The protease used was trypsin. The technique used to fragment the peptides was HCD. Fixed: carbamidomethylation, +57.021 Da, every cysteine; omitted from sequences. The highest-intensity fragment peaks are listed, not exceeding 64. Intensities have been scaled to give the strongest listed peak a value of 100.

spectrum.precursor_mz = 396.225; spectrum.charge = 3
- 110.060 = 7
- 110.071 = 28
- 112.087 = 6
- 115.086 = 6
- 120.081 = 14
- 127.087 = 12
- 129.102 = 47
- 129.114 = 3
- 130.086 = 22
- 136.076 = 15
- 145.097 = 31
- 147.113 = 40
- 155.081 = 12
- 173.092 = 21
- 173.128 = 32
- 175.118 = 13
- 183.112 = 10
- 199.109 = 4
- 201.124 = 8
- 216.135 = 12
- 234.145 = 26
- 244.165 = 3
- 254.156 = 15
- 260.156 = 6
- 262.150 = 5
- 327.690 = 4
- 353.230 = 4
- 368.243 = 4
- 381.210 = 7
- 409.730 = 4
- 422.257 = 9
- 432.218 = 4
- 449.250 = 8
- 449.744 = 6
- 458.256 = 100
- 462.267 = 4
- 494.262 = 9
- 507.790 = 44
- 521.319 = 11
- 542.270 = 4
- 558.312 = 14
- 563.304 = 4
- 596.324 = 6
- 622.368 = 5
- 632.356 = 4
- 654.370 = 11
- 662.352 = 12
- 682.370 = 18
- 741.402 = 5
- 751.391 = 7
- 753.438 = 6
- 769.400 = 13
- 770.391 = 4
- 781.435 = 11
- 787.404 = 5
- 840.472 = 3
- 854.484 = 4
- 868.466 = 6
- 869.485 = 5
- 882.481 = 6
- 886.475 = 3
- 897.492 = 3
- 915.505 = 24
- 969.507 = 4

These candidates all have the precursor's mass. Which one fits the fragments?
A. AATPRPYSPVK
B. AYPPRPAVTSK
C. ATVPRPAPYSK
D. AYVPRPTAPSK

C fits best. Tally of matched b and y ions: 2 for A, 4 for B, 12 for C and 3 for D.

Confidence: 99%
Interpreted peaks: Imm-R-NH3 (112.087), y1-H2O (129.102), Imm-R (129.114), y1-NH3 (130.086), Imm-Y (136.076), a2 (145.097), y1 (147.113), b2-H2O (155.081), b2 (173.092), internal TV-CO (173.128), internal TV-H2O (183.112), y3++ (199.109), internal TV (201.124), y2-H2O (216.135), y2 (234.145), a3 (244.165), b5-H2O++ (254.156), internal VPR (353.230), y7++ (409.730), y8-H2O++ (449.250), y8-NH3++ (449.744), y8++ (458.256), y4 (494.262), y9++ (507.790), y10++ (558.312), b6 (622.368), y6 (662.352), internal PRPAPY (682.370), y8-H2O (897.492), y8 (915.505)